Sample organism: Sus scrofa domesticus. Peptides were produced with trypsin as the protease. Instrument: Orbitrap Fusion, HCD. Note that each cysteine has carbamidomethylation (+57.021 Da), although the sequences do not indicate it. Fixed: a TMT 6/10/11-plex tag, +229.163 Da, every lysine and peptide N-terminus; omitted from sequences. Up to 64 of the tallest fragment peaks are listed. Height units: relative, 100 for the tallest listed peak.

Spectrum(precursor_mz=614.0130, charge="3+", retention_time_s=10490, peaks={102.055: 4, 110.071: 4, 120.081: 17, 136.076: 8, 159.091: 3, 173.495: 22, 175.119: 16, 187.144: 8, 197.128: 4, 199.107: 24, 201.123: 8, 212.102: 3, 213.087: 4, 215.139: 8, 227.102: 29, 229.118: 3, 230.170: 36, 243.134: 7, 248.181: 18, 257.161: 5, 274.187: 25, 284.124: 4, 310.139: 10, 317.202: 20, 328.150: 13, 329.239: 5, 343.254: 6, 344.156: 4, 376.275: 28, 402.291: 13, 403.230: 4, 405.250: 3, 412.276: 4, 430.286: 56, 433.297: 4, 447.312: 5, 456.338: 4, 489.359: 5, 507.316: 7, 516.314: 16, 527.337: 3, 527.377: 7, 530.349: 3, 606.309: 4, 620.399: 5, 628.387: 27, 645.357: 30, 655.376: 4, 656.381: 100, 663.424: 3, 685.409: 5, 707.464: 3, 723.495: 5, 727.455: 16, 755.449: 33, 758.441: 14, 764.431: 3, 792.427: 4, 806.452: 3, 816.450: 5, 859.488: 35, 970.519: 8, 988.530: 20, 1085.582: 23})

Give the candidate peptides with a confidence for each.
1. SLPEVPETIELEVR | 99%

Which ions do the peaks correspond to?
{"656.381": "b4", "430.286": "b2", "230.170": "tag ion", "859.488": "y7", "755.449": "b5", "645.357": "y5", "227.102": "PE internal", "628.387": "a4", "274.187": "y2", "199.107": "PE-CO internal", "1085.582": "y9", "317.202": "b1", "988.530": "y8", "516.314": "y4", "727.455": "a5", "175.119": "y1", "758.441": "y6", "328.150": "PET internal", "402.291": "a2", "310.139": "PET-H2O internal", "201.123": "EV-CO internal", "187.144": "TI-CO internal", "215.139": "TI internal", "970.519": "y8-H2O", "243.134": "IE internal", "257.161": "y2-NH3", "197.128": "VP internal", "102.055": "immonium E", "412.276": "b2-H2O", "403.230": "y3", "229.118": "EV internal", "527.337": "b3"}

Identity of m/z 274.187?
Peak at m/z 274.187, assigned y2: the last 2 residues (VR), charge 1+.